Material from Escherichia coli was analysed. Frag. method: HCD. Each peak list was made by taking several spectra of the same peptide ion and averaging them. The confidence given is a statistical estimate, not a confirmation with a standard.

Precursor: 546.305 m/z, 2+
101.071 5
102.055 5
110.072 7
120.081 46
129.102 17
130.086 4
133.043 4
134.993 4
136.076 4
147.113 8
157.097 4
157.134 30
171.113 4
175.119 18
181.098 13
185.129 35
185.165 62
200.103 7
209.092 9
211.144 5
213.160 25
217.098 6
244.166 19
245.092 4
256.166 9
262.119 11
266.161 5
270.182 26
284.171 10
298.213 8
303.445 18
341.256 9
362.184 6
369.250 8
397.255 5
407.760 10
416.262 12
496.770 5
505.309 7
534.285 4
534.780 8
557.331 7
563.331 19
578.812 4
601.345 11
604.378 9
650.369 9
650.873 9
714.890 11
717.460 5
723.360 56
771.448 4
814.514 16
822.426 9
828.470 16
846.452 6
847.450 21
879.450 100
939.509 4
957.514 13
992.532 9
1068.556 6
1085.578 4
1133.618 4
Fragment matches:
| m/z | ion |
|---|---|
| 175.119 | y1 +R |
| 416.262 | y4 +GAL |
| 563.331 | y5 +F |
| 723.360 | y6 +C[+57.0215] |
| 362.184 | y6^2+ |
| 822.426 | y7 +V |
| 879.450 | y8 +G |
| 992.532 | y9 +L |
| 496.770 | y9^2+ |
| 213.160 | b2 +VL |
| 270.182 | b3 +G |
| 369.250 | b4 +V |
| 185.165 | a2 |
| 341.256 | a4 |
| 129.102 | int. GV-28 |
| 157.097 | int. GV |
| 157.134 | int. AL-28 |
| 171.113 | int. LG |
| 185.129 | int. AL |
| 120.081 | imm(F) |
| 133.043 | imm(C(cam)) |
Candidate: VLGVC[+57.0215]FGALR - 99%
Modified residues: carbamidomethylation on C5; Elemental formula: C49H82N14O12S; Matched intensity: 59%; Bond coverage: 7 of 9; From protein: Colicin V production protein (cvpA, P08550); Organism: Escherichia coli; Residues the ladder does not order: G7-L9